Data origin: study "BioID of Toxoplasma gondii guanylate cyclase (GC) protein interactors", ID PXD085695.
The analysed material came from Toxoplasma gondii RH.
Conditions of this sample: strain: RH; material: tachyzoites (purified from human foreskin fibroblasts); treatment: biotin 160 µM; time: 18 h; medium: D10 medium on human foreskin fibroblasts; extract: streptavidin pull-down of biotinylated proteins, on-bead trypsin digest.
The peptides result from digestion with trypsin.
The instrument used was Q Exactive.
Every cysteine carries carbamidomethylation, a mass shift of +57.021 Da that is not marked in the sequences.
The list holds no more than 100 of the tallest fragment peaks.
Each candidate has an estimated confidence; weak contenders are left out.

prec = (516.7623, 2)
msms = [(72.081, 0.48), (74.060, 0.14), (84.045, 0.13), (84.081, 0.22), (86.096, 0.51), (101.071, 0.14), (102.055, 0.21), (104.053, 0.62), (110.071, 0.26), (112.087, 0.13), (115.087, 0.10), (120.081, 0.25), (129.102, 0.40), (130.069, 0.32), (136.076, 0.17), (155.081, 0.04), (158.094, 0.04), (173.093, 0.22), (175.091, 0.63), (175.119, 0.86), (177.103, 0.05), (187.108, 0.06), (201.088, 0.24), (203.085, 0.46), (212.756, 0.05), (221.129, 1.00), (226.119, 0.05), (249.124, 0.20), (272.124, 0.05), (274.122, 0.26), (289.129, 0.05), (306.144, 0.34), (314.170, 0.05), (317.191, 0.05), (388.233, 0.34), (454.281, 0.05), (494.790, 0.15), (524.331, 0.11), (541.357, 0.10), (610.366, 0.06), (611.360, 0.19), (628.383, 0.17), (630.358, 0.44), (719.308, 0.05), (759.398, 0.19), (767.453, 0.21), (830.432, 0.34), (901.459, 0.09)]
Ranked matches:
#1 MAAELEAAAR: 99%
PTMs: none
Precursor error: +3.0 ppm
Backbone bonds with an ion: 7 of 9
Observed mass: 1031.510 Da
Interpreted peaks:
ion	m/z
imm(E-H2O)	84.045
imm(L/I)	86.096
imm(E)	102.055
imm(M)	104.053
imm(R-NH3)	112.087
y1-NH3	158.094
internal-AE-CO	173.093
a2	175.091
y1	175.119
internal-AE	201.088
b2	203.085
internal-AAE	272.124
b3	274.122
internal-AEL	314.170
y3	317.191
y4	388.233
y6	630.358
y7	759.398
y8	830.432
y9	901.459